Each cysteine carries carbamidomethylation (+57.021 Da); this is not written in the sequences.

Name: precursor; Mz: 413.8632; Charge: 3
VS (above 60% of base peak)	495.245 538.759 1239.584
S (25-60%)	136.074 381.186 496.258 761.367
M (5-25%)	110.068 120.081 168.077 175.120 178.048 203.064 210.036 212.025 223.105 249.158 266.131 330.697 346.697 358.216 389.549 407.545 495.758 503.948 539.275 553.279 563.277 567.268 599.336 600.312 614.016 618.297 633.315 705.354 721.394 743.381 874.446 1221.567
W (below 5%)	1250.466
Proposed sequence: YSDLGAHYSAR, probability 0.99
Theoretical neutral mass: 1238.5680 Da | Precursor mass error: -0.2 ppm | Explained intensity: 58% | Cleavages seen: 7 of 10 | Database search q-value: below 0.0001 | Observed mass: 1238.568 Da | Order taken from the database: G5-A6, Y8-A10
Fragment matches: [(136.074, "immonium Y"), (175.120, "y1"), (223.105, "a2"), (381.186, "y7++"), (495.245, "y9++"), (496.258, "y4"), (538.759, "y10++"), (633.315, "y5"), (761.367, "y7"), (874.446, "y8"), (1239.584, "precursor")]

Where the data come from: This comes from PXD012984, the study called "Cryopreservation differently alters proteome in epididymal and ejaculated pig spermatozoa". organism=Sus scrofa domesticus. Recorded for this sample: material: spermatozoa. The proteins underwent trypsin digestion. Data were collected on TripleTOF 5600.